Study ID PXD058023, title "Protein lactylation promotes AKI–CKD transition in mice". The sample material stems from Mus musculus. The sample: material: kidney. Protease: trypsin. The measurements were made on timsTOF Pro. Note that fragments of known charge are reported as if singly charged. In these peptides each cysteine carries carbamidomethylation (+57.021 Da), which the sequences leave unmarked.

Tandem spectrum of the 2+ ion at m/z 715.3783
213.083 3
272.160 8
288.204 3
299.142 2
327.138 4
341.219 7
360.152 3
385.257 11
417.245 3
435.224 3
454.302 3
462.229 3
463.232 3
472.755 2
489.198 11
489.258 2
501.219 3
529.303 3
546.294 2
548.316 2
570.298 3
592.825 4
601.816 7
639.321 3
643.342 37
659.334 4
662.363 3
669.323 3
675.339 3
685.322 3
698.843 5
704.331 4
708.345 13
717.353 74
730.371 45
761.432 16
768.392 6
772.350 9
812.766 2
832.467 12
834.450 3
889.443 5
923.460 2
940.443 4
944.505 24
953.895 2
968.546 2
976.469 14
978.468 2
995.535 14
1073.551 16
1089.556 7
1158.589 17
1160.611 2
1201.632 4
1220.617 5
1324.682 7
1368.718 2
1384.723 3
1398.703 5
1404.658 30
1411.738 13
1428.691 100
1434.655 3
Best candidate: GK[hydroxyisobutyryl]YYAVNYPLR
How sure: strong, 85%
Alternatives: something unlisted, very weak, 15%
PTMs: hydroxyisobutyrylation on K2
Precursor error: +1.3 ppm
Intensity explained: 15%
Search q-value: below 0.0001
Species: Mus musculus
Measured neutral mass: 1428.742 Da
Order taken from the database: G1-K2, L10-R11
Marked peaks: 288.204 [y2], 385.257 [y3], 548.316 [y4], 662.363 [y5], 761.432 [y6], 832.467 [y7], 995.535 [y8], 1158.589 [y9], 272.160 [b2], 435.224 [b3], 669.323 [b5], 768.392 [b6]